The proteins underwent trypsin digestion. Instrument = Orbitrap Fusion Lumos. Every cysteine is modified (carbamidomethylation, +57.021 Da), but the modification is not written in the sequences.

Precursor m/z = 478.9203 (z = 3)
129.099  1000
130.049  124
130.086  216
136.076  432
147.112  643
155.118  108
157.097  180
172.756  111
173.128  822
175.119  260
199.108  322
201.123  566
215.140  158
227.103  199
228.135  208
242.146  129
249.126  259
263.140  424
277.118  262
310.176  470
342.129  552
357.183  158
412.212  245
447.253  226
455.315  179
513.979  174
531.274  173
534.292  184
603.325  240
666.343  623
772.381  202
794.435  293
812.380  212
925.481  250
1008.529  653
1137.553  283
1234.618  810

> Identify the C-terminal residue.
K, lysine.

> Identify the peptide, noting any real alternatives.
LSPEDVKDQIYK (prob. 99%)

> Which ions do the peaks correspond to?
{"y1-NH3": 130.086, "imm(Y)": 136.076, "y1": 147.112, "a2": 173.128, "int(PE-CO)": 199.108, "b2": 201.123, "int(PE)": 227.103, "y2": 310.176, "int(PED)": 342.129, "y10^3": 412.212, "y7^2": 447.253, "y4-NH3": 534.292, "y5": 666.343, "y6": 794.435, "y8": 1008.529, "y9": 1137.553, "y10": 1234.618}